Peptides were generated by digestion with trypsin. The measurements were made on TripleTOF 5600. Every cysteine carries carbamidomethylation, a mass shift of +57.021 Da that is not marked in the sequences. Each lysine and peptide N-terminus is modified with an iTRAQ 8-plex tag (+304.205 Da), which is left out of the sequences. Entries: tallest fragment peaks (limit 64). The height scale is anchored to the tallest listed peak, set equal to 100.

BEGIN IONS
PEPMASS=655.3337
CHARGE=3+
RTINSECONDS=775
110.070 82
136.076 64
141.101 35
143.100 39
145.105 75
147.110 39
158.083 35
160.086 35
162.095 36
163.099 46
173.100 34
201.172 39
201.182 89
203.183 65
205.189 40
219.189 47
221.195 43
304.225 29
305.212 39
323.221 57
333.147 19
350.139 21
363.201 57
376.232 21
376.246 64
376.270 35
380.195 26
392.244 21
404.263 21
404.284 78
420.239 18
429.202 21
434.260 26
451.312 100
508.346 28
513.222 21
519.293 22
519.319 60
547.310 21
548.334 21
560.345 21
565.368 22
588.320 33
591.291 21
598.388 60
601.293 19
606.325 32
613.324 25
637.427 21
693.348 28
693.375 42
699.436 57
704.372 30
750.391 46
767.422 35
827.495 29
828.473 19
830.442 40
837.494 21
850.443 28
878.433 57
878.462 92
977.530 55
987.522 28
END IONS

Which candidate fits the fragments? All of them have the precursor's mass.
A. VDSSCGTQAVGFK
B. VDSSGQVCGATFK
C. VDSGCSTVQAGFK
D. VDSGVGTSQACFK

Answer: B, VDSSGQVCGATFK.

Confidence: 99%
Annotation: 451.312 y1; 598.388 y2; 699.436 y3; 827.495 y5; 987.522 y6; 404.284 b1; 519.319 b2; 606.325 b3; 693.375 b4; 750.391 b5; 878.462 b6; 977.530 b7; 588.320 b3-H2O; 305.212 tag ion